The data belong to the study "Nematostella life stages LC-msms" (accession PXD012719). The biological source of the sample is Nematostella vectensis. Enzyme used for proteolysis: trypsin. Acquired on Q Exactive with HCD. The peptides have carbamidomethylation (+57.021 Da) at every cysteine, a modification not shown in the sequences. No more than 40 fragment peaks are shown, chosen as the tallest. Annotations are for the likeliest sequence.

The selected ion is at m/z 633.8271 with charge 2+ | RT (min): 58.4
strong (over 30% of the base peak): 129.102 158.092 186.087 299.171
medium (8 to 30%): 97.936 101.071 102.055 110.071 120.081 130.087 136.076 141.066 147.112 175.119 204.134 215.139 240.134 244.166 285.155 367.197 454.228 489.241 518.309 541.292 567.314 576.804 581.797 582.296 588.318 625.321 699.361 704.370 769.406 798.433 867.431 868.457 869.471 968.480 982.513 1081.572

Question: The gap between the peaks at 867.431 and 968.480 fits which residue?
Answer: The residue mass of threonine (T) is 101.048, which matches the gap of 101.049.

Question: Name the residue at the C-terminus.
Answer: Lysine, i.e. K.

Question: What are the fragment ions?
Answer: b2 at 186.087 | y1-H2O at 129.102 | a2 at 158.092 | b3 at 299.171 | y8 at 968.480 | y2 at 204.134 | y1 at 147.112 | immonium H at 110.071 | immonium Y at 136.076 | y6 at 704.370 | y7 at 867.431 | y9 at 1081.572 | y1-NH3 at 130.087 | y5 at 567.314 | y4 at 454.228 | y10(2+) at 576.804 | y3 at 367.197 | internal LT at 215.139

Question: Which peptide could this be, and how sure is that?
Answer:
1. NALTYHLSYGK 0.99

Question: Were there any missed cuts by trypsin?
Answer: It has none.

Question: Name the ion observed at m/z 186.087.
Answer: The ion at m/z 186.087 is b2, corresponding to the first 2 residues (NA), charge 1+.

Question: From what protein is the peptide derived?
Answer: Peptidase metallopeptidase domain-containing protein (NEMVEDRAFT_v1g164094, A7RY78), residues 103 to 113 (shared; other genes: 1).

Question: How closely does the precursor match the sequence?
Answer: The calculated m/z comes out at 633.8275, for an error of -0.6 ppm.